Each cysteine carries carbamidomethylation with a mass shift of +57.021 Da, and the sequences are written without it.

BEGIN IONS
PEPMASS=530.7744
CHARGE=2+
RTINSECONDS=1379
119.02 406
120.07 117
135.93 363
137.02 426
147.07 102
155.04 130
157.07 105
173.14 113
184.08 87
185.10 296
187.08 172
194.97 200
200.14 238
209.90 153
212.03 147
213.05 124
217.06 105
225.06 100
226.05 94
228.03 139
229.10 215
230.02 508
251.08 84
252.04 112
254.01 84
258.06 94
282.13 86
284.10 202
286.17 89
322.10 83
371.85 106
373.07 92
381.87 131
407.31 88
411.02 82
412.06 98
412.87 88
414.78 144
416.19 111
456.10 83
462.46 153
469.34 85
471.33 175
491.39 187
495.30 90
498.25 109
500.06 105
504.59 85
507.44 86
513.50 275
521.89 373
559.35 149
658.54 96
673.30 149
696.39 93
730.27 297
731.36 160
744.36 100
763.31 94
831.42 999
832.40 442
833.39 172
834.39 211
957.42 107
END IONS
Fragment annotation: 185.10 -> y1 | 284.10 -> y2 | 412.06 -> y3 | 559.35 -> y4 | 673.30 -> y5 | 730.27 -> y6 | 831.42 -> y7 | 416.19 -> y7++ | 230.02 -> b2 | 212.03 -> b2-H2O | 521.89 -> precursor-H2O++ | 120.07 -> imm(F) | 731.36 -> y6 iso1 | 832.40 -> y7 iso1
Shortlist:
  TQTGNFQVR(+10) | high
Chemical formula: C38[13C]6H71N11[15N]4O15
Theoretical neutral mass: 1059.5337 Da
Error: +0.5 ppm
Explained intensity: 37%
Bond coverage: 7 of 8
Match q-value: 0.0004
Protein: AP-3 complex subunit mu (APM3, P38153)
Position in protein: 474-482
Organism: Saccharomyces cerevisiae
Measured neutral mass: 1059.534 Da
Order not shown by the fragments: T1-Q2

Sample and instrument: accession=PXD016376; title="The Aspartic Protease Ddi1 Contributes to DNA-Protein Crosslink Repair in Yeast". Organism(s): Saccharomyces cerevisiae. Experimental condition: material: chromatin fraction. Protease: trypsin. The instrument was Orbitrap Fusion, and the fragmentation method was HCD. The fragment scans are low resolution (about ±0.5 m/z).